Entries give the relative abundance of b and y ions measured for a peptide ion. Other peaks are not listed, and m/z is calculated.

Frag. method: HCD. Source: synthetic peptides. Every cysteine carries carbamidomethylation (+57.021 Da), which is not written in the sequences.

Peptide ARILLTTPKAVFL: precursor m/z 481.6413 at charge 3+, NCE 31
-----
(132.10 100) y1+
(228.15 6) b2+
(279.17 37) y2+
(284.20 1) b5++
(334.73 4) b6++
(337.72 13) y6++
(341.23 7) b3+
(385.25 1) b7++
(454.31 44) b4+
(497.82 4) b9++
(533.34 65) b10++
(567.40 56) b5+
(577.37 5) y5+
(582.88 47) b11++
(656.41 10) b12++
(668.45 35) b6+
(674.42 43) y6+
(769.49 75) b7+
(775.47 6) y7+
(876.52 2) y8+
(994.64 6) b9+
(1065.68 2) b10+
-----

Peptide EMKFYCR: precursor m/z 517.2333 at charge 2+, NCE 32
-----
(175.12 12) y1+
(261.09 1) b2+
(335.15 12) y2+
(387.19 23) y5++
(452.71 7) y6++
(498.21 55) y3+
(536.25 2) b4+
(645.28 100) y4+
(773.38 40) y5+
(904.42 2) y6+
-----

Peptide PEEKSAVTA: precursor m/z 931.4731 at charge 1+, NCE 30
-----
(227.10 26) b2+
(356.15 58) b3+
(484.24 51) b4+
(571.27 30) b5+
(576.34 14) y6+
(642.31 57) b6+
(705.38 17) y7+
(741.38 100) b7+
(842.43 33) b8+
-----

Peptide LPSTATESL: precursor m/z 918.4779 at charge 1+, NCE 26
-----
(211.14 13) b2+
(219.13 3) y2+
(298.18 5) b3+
(348.18 3) y3+
(399.22 19) b4+
(449.22 6) y4+
(470.26 60) b5+
(520.26 5) y5+
(571.31 41) b6+
(621.31 13) y6+
(700.35 100) b7+
(708.34 6) y7+
(787.38 57) b8+
(805.39 57) y8+
-----

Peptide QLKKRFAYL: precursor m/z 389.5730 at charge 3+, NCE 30
-----
(132.10 100) y1+
(242.15 5) b2+
(295.17 10) y2+
(401.26 2) b6++
(436.78 10) b7++
(463.28 10) y7++
(518.31 20) b8++
(519.83 5) y8++
(669.37 2) y5+
(797.47 5) y6+
-----

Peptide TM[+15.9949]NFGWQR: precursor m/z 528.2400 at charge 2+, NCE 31
-----
(175.12 12) y1+
(249.09 29) b2+
(303.18 9) y2+
(363.13 10) b3+
(477.72 3) y7++
(489.26 8) y3+
(510.20 3) b4+
(546.28 47) y4+
(693.35 31) y5+
(807.39 100) y6+
(954.43 4) y7+
-----

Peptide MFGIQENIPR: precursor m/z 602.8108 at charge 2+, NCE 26
-----
(175.12 3) y1+
(272.17 41) y2+
(279.12 32) b2+
(336.14 43) b3+
(378.70 8) y6++
(385.26 6) y3+
(435.25 3) y7++
(449.22 8) b4+
(463.76 2) y8++
(499.30 13) y4+
(537.29 21) y9++
(577.28 3) b5+
(628.34 28) y5+
(706.32 2) b6+
(756.40 77) y6+
(820.37 1) b7+
(869.48 12) y7+
(926.51 100) y8+
(933.45 5) b8+
(1073.57 14) y9+
-----

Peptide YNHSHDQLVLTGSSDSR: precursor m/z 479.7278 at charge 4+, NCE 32
-----
(175.12 6) y1+
(232.61 4) y4++
(262.15 69) y2+
(276.12 3) y5++
(278.11 3) b2+
(320.14 1) b5++
(355.16 1) y7++
(377.18 21) y3+
(377.65 4) b6++
(415.17 2) b3+
(441.68 62) b7++
(464.21 28) y4+
(498.22 100) b8++
(502.20 1) b4+
(547.75 41) b9++
(551.24 18) y5+
(552.25 4) b15+++
(581.26 1) b16+++
(604.30 5) b10++
(608.26 30) y6+
(639.26 1) b5+
(709.31 9) y7+
(754.29 4) b6+
(882.35 8) b7+
(995.43 9) b8+
(1094.50 5) b9+
-----

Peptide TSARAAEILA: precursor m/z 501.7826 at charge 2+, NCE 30
-----
(189.09 1) b2+
(203.14 30) y2+
(344.17 11) b7++
(400.72 8) b8++
(416.23 1) b4+
(457.26 1) b9++
(558.30 3) b6+
(687.34 67) b7+
(800.43 100) b8+
(814.48 1) y8+
(913.51 4) b9+
-----

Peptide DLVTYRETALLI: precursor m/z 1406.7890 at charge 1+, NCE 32
-----
(229.12 9) b2+
(328.19 10) b3+
(429.23 10) b4+
(748.40 19) b6+
(815.50 4) y7+
(877.44 12) b7+
(1049.53 8) b9+
(1162.61 13) b10+
(1178.68 10) y10+
(1275.69 23) b11+
(1291.76 100) y11+
-----

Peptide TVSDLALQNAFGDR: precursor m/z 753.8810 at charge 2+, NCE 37
-----
(175.12 79) y1+
(201.12 100) b2+
(288.16 16) b3+
(290.15 6) y2+
(347.17 27) y3+
(403.18 24) b4+
(404.19 4) y7++
(494.24 28) y4+
(516.27 4) b5+
(565.27 27) y5+
(587.30 3) b6+
(679.32 48) y6+
(807.37 57) y7+
(920.46 76) y8+
(991.50 81) y9+
(1104.58 31) y10+
(1219.61 13) y11+
(1306.64 56) y12+
-----

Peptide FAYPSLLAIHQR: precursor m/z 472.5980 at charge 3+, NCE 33
-----
(175.12 27) y1+
(219.11 57) b2+
(220.62 4) y3++
(303.18 19) y2+
(312.68 8) y5++
(369.22 13) y6++
(425.77 11) y7++
(440.24 47) y3+
(469.28 20) y8++
(517.81 100) y9++
(553.32 43) y4+
(599.34 21) y10++
(624.36 100) y5+
(737.44 60) y6+
(850.53 27) y7+
(937.56 48) y8+
(1034.61 15) y9+
-----

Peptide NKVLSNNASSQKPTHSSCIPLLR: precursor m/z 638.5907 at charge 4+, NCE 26
-----
(243.15 33) b2+
(342.21 42) b3+
(385.71 8) b7++
(421.23 8) b8++
(455.30 17) b4+
(498.34 33) y4+
(632.66 25) y17+++
(640.84 17) y11++
(647.65 8) b18+++
(699.69 42) y19+++
(737.38 75) y20+++
(770.42 100) b7+
(812.44 25) y14++
(855.95 50) y15++
(891.47 8) y16++
(945.52 8) y8+
-----

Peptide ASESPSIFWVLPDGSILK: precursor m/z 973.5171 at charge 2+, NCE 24
-----
(147.11 4) y1+
(159.08 5) b2+
(260.20 4) y2+
(288.12 4) b3+
(373.28 2) y3+
(375.15 17) b4+
(472.20 3) b5+
(517.33 10) y5+
(559.24 6) b6+
(632.36 2) y6+
(672.32 27) b7+
(729.41 100) y7+
(786.45 47) y14++
(819.39 16) b8+
(829.96 13) y15++
(842.50 72) y8+
(894.48 2) y16++
(941.57 42) y9+
(1005.47 11) b9+
(1104.54 19) b10+
(1127.65 57) y10+
(1217.62 15) b11+
(1274.71 71) y11+
(1387.80 7) y12+
(1474.83 6) y13+
(1571.88 20) y14+
(1658.92 3) y15+
-----